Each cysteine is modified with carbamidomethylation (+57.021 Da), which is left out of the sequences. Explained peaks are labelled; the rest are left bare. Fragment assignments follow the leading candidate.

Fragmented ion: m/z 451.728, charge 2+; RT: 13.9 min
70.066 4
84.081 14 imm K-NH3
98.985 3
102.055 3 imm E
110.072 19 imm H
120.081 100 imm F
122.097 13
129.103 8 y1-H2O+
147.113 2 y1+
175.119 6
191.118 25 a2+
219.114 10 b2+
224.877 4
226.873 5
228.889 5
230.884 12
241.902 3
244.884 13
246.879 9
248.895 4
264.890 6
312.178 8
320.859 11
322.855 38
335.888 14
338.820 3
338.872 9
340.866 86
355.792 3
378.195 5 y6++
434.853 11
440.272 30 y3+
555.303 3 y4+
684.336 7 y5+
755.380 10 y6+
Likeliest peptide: FAEDHRK (0.99)
Modifications: none; Chemical formula: C39H59N13O12; Monoisotopic mass: 901.4406 Da; Explained intensity: 47%; Bond coverage: 5 of 6; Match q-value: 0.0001; Observed mass: 901.441 Da; Residues whose order the peaks leave open: H5-R6

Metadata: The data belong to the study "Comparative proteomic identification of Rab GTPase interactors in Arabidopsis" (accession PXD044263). The sample originates from Arabidopsis thaliana. The proteins had been digested by trypsin. The peptides were measured on Q Exactive.